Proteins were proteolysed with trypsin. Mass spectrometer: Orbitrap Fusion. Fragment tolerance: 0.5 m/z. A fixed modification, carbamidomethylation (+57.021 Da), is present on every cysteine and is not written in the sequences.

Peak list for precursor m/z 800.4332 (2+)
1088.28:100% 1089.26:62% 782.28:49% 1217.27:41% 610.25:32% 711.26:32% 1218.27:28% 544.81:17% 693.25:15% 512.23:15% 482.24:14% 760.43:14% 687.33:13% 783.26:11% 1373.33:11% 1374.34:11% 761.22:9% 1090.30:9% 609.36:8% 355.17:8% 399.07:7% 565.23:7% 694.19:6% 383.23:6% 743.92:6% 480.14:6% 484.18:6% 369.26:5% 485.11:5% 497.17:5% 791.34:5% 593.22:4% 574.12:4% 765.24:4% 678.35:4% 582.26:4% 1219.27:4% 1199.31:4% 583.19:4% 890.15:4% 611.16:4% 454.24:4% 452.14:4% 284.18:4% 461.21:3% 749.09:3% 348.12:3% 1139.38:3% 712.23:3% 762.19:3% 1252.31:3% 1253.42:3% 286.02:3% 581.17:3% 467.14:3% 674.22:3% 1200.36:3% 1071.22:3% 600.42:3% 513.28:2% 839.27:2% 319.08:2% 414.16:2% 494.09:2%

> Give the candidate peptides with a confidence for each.
LIGVEPTESNVLSGGK (very high)

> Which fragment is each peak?
b3 (284.18), y4 (348.12), a4 (355.17), b4 (383.23), y5 (461.21), a5 (484.18), b5-H2O (494.09), b5 (512.23), b5 isotope (513.28), y11(2+) (544.81), a6 (581.17), b6 or y12(2+) (609.36), y7 (674.22), y14(2+) (687.33), b7-NH3 (693.25), b7-NH3 isotope (694.19), precursor-H2O(2+) (791.34), b8 (839.27), y9 (890.15), y11 (1088.28), y11 isotope (1089.26), b11 (1139.38), y12-H2O (1199.31), y12 (1217.27), y12 isotope (1218.27), b12 (1252.31), b12 isotope (1253.42), y14 (1373.33), y14 isotope (1374.34)